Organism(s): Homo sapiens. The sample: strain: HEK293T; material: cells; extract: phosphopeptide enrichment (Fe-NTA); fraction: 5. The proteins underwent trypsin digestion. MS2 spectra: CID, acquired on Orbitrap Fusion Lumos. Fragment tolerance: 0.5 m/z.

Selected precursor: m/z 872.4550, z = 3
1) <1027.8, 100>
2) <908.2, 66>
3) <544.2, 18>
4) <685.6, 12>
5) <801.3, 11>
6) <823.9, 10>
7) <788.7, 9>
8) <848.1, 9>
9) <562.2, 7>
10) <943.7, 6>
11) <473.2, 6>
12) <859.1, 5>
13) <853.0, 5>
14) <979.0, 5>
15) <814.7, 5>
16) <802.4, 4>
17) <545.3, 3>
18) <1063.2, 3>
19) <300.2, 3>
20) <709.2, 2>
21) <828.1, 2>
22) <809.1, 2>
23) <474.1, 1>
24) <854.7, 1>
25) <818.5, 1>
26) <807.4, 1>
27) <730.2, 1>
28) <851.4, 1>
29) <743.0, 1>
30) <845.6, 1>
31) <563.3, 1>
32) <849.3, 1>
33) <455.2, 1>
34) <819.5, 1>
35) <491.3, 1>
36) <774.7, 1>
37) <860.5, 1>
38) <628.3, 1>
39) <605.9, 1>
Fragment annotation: 788.7: y10^2, 823.9: y11^2 +A, 908.2: y13^2 +PA, 943.7: y14^2 +A, 1027.8: y16^2 +PA, 685.6: y16^3, 1063.2: y17^2 +A, 709.2: y17^3, 562.2: b5, 801.3: b8 +PAA, 859.1: y13-H3PO4^2, 473.2: b4-H2O, 544.2: b5-H2O, 474.1: b4-H2O+i, 545.3: b5-H2O+i, 563.3: b5+i, 802.4: b8+i
Putative peptide: [Acetyl]-MSETAPAAPAAPAPAEK[TMT6plex]T[Phospho]PVK[TMT6plex]
Confidence: 90%
Formula: C107[13C]8H190N25[15N]2O37PS
Calculated mass: 2614.3483 Da
Explained intensity: 85%
Cleavages seen: 6 of 20
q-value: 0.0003
Organism: Homo sapiens
Neutral mass: 2614.343 Da
Order not shown by the fragments: M1-T4, P6-A7, P9-A10, P12-K21